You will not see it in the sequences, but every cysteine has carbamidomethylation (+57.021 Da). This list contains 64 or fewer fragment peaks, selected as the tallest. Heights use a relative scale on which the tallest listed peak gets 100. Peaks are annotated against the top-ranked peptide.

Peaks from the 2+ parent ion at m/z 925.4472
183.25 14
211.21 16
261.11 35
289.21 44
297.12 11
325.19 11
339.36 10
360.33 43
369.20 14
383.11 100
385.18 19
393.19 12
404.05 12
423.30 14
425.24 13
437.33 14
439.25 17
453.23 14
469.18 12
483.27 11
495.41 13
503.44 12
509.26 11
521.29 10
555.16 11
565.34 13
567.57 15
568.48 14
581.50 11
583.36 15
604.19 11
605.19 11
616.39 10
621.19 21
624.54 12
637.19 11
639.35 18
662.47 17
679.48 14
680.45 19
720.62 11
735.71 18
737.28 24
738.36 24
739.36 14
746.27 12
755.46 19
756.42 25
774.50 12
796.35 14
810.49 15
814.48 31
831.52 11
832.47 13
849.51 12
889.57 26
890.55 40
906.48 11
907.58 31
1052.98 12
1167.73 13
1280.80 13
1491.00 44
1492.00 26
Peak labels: 495.41 -> y4; 624.54 -> y5; 810.49 -> y7; 1167.73 -> y10; 1280.80 -> y11; 1491.00 -> y13; 746.27 -> y13(2+); 289.21 -> b2; 360.33 -> b3; 906.48 -> y8-17; 439.25 -> b4-18; 261.11 -> a2; 1492.00 -> y13 13C
Matches:
1. [Formyl]-M[Oxidation]IAPILDEIADEYQGK, probability 0.80
Measured neutral mass: 1848.880 Da

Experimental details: Protease for the digest: trypsin. The fragments were produced by HCD. Fragment masses are of low resolution, good to about 0.5 m/z.